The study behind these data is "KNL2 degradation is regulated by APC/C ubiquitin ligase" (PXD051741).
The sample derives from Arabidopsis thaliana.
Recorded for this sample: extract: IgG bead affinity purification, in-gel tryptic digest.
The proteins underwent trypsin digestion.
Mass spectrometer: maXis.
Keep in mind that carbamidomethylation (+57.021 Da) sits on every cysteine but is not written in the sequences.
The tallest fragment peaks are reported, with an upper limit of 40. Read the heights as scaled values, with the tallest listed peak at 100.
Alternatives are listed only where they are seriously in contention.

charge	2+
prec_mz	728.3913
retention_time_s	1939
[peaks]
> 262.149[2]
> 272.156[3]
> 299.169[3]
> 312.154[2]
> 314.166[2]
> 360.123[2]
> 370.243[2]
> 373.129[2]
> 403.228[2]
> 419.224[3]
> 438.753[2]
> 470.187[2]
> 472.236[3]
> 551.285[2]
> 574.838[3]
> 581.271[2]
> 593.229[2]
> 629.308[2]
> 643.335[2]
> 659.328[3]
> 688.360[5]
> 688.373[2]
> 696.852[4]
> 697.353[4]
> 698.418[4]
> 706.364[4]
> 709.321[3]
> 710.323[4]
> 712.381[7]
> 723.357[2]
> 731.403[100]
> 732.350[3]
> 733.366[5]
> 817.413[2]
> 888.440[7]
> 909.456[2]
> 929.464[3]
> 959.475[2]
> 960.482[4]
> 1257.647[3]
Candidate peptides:
1. VVANLAAEEANQVK (prob. 90%)
Calculated mass: 1454.7729 Da; Residues whose order the peaks leave open: A3-L5, E9-K14
Peak annotations:
688.360	y6
817.413	y7 +E
888.440	y8 +A
959.475	y9 +A
1257.647	y12 +ANL